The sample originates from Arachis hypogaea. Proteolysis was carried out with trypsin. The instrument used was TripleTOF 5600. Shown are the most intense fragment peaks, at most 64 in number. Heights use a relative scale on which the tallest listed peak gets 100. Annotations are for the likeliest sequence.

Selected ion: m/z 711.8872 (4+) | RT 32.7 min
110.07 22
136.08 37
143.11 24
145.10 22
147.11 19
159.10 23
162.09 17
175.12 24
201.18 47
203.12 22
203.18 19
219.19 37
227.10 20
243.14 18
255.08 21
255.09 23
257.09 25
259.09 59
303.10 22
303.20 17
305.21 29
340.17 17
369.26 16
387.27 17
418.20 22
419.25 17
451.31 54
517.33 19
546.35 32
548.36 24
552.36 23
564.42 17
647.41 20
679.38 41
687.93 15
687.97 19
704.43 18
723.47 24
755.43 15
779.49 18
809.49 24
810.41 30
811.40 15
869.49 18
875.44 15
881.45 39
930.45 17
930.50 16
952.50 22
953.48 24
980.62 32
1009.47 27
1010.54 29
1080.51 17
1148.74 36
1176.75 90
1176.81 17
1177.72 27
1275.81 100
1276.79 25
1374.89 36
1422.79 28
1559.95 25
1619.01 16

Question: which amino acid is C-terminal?
Arginine, R.

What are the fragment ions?
y1 = 175.12, y3 = 387.27, y5 = 679.38, y6 = 810.41, y7 = 881.45, y8 = 952.50, b1 2+ = 369.26, b4 = 980.62, b6 = 1176.75, b7 = 1275.81, b8 = 1374.89, b9 2+ = 723.47, b11 2+ = 809.49, y17-H2O 2+ = 875.44, Y immonium = 136.08

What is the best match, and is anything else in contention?
(+304.21)-K(+304.21)VSGPVVVADGM(+15.99)AGAAMYELVR
Estimated probability: 0.99

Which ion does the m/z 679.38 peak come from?
Assignment for m/z 679.38: y5, i.e. the last 5 residues (YELVR), charge 1+.

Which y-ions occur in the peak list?
y1, y3, y5, y6, y7 and y8.

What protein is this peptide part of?
V-type proton ATPase catalytic subunit A (Ahy_A04g021649, A0A445DLJ6), residues 110 to 131.

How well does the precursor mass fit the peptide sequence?
-10.6 ppm, based on a calculated m/z of 711.8947.